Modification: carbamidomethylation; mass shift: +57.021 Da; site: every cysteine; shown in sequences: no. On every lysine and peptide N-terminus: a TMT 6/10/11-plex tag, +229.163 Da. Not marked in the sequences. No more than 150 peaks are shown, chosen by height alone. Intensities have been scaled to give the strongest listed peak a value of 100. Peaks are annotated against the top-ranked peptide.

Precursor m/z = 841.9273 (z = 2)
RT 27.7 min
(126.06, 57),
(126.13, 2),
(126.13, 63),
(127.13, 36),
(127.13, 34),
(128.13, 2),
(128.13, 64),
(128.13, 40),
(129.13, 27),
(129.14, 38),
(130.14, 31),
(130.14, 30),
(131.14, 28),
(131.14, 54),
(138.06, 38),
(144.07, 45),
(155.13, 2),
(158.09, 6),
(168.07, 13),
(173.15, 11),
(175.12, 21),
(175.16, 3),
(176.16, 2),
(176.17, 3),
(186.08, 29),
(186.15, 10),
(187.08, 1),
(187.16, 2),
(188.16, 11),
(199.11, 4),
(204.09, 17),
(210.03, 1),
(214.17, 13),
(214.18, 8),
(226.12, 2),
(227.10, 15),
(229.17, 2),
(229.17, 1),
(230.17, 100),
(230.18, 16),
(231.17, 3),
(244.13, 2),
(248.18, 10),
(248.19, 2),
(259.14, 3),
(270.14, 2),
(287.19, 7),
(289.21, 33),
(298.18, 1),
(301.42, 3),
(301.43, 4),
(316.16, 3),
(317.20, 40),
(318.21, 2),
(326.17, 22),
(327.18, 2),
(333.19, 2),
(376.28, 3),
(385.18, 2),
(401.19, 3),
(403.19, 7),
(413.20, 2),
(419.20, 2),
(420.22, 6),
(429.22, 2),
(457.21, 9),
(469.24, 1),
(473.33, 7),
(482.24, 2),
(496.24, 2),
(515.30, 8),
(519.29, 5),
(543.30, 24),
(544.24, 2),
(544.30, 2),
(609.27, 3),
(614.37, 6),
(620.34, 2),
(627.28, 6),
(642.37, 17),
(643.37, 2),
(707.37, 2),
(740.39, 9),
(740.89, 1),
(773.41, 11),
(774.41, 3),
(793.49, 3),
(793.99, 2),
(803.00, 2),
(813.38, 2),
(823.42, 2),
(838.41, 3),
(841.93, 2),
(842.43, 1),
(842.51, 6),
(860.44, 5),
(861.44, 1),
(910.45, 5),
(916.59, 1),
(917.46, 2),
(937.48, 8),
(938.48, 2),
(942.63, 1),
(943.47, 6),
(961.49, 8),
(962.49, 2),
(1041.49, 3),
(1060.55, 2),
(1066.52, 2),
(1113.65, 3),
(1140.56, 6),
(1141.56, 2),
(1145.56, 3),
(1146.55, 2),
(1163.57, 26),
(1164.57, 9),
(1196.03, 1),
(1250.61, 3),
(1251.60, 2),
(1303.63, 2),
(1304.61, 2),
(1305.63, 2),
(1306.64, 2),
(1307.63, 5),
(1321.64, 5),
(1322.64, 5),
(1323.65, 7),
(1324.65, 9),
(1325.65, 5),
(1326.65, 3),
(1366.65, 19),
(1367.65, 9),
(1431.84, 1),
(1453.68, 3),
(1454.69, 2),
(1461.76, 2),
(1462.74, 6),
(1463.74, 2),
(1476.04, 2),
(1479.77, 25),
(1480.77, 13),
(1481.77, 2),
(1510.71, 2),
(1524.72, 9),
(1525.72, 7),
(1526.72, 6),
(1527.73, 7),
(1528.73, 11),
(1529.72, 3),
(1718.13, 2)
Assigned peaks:
m/z 230.17: tag ion
m/z 128.13: reporter
m/z 126.13: reporter
m/z 131.14: reporter
m/z 144.07: ox HexNAc fragment
m/z 128.13: reporter
m/z 317.20: b1
m/z 129.14: reporter
m/z 138.06: ox HexNAc fragment
m/z 127.13: reporter
m/z 127.13: reporter
m/z 289.21: a1
m/z 130.14: reporter
m/z 130.14: reporter
m/z 186.08: ox HexNAc-H2O
m/z 131.14: reporter
m/z 129.13: reporter
m/z 1163.57: y11
m/z 1479.77: Y0
m/z 543.30: b3
m/z 326.17: PEV internal
m/z 175.12: y1
m/z 204.09: ox HexNAc
m/z 642.37: b4
m/z 227.10: PE internal
m/z 168.07: ox HexNAc-2H2O
m/z 1480.77: Y0 M+1
m/z 773.41: b5
m/z 740.39: Y0++
m/z 1164.57: y11 M+1
m/z 457.21: PEVM internal
m/z 937.48: y9
m/z 515.30: a3
m/z 961.49: b7
m/z 403.19: y4-NH3
m/z 614.37: a4
m/z 420.22: y4
m/z 943.47: b7-H2O
m/z 158.09: y1-NH3
m/z 860.44: b6
m/z 519.29: y5
m/z 199.11: PE-CO internal
m/z 838.41: y8
m/z 1145.56: y11-H2O
m/z 259.14: y2-NH3
m/z 316.16: y3-NH3
m/z 231.17: tag ion M+1
m/z 774.41: b5 M+1
m/z 643.37: b4 M+1
m/z 126.13: reporter
m/z 318.21: b1 M+1
m/z 620.34: y6
m/z 1060.55: b8
m/z 544.24: PEVMS internal
m/z 707.37: y7
m/z 938.48: y9 M+1
m/z 226.12: VSG-H2O internal
m/z 128.13: reporter
m/z 1066.52: y10
m/z 327.18: PEV internal M+1
m/z 544.30: b3 M+1
m/z 841.93: parent++
m/z 333.19: y3
m/z 1481.77: Y0 M+2
m/z 244.13: VSG internal
m/z 962.49: b7 M+1
m/z 419.20: VMST internal
m/z 740.89: Y0++ M+1
m/z 842.43: parent++ M+1
m/z 469.24: y9++
m/z 861.44: b6 M+1
m/z 187.08: ox HexNAc-H2O M+1
Shortlist:
1) SPEVMSTVSGTR with O-linked sugar of composition HexNAc1 (+203.079 Da) (unlocalised) (confidence 90%)
Precursor neutral mass: 1681.840 Da

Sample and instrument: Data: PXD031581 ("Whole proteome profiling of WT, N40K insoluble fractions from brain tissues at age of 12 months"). The analysed material came from Mus musculus. Sample conditions: run type: fraction series; material: hippocampus; time: 12 months of age; extract: RIPA-insoluble fraction (8 M urea, 2% SDS); tmt mix: wild type and N40K transgenic; fraction: 32. The proteins underwent trypsin digestion. Fragment spectra were generated by HCD and measured on Q Exactive HF.